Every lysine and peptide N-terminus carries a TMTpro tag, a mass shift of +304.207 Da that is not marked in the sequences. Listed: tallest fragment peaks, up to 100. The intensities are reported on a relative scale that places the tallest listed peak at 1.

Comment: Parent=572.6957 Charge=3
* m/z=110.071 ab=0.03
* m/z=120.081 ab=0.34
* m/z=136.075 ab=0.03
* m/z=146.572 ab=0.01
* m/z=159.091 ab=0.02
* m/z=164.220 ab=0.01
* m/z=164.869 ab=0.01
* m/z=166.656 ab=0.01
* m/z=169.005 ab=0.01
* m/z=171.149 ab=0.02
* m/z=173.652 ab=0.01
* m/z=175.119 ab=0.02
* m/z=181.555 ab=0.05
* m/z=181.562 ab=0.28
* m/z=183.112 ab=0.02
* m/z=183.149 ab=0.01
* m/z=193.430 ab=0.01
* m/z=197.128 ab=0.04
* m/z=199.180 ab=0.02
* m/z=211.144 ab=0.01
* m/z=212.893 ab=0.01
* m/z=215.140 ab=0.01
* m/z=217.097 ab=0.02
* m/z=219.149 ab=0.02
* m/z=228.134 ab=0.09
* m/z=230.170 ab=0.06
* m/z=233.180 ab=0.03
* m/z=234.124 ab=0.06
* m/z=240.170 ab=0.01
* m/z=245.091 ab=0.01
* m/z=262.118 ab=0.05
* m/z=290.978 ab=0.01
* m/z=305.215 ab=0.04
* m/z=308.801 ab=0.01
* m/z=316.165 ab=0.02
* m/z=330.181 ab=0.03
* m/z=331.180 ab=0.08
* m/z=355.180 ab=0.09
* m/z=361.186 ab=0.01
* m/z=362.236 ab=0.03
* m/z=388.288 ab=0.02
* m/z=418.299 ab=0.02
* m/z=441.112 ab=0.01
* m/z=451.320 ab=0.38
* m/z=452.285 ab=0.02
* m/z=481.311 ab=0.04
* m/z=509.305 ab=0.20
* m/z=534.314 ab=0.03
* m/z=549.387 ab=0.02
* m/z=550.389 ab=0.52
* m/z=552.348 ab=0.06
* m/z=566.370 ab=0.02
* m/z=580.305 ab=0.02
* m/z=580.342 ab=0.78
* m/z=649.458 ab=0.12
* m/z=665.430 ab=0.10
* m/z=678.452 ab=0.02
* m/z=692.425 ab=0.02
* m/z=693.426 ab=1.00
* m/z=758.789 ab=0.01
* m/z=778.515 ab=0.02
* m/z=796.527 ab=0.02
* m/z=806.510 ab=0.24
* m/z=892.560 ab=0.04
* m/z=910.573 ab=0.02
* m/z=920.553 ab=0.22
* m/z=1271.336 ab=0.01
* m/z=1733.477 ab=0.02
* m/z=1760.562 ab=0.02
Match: GFALLNFVVK, probability 0.99
Mods: only the fixed ones
Molecular formula: C71[13C]14H136N14[15N]4O18
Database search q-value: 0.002
From protein: Procollagen-lysine,2-oxoglutarate 5-dioxygenase 2 (PLOD2, O00469)
Protein's organism: Homo sapiens
Residues the ladder does not order: none
What each peak is: 451.320 y1 | 550.389 y2 | 649.458 y3 | 796.527 y4 | 910.573 y5 | 452.285 y9(3+) | 362.236 b1 | 509.305 b2 | 580.342 b3 | 693.426 b4 | 806.510 b5 | 920.553 b6 | 778.515 y4-18 | 481.311 a2 | 552.348 a3 | 665.430 a4 | 892.560 a6 | 228.134 int. LN | 234.124 int. NF-28 | 262.118 int. NF | 361.186 int. NFV | 120.081 imm F | 305.215 intact tag

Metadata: Derived from Homo sapiens. HEK293T lysate (10–20 µg) treated with compounds (50 µM, 1 h), DBIA probe labelling, SP3 one-pot digestion (Lys-C/trypsin), TMT 18-plex labelling, streptavidin enrichment of probe-labelled cysteine peptides, fractionation, Orbitrap Eclipse LC-MS/MS. The sample: strain: HEK293T; material: cell lysate; extract: DBIA-labelled cysteine peptides, streptavidin enrichment. Digestion of the proteins employed trypsin. How were the spectra acquired? On Orbitrap Eclipse, using HCD.